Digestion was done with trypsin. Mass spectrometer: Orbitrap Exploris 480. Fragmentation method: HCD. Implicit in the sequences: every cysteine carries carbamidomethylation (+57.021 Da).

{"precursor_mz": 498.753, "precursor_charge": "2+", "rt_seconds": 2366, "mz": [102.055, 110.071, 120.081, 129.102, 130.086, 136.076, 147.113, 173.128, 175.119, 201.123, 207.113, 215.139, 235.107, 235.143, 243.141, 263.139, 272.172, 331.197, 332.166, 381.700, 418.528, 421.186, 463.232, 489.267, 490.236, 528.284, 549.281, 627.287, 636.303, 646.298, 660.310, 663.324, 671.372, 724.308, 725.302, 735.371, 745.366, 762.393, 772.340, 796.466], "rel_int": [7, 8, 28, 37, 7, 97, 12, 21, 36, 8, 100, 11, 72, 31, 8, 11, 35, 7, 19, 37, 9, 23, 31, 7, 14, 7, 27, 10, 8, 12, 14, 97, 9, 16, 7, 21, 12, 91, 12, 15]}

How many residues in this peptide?
Number of residues: 8.

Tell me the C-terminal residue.
That is arginine (R).

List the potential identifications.
AYVNKMDR
Estimated confidence: 0.99

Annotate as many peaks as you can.
y1 175.119
y3 421.186
y4 549.281
y5 663.324
y5^2+ 332.166
y6 762.393
y6^2+ 381.700
y7^2+ 463.232
b2 235.107
y5-NH3 646.298
y6-NH3 745.366
a2 207.113
prec-NH3^2+ 490.236
int(YV-CO) 235.143
int(YV) 263.139
immonium Y 136.076

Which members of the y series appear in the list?
y1, y3, y4, y5, y6 and y7.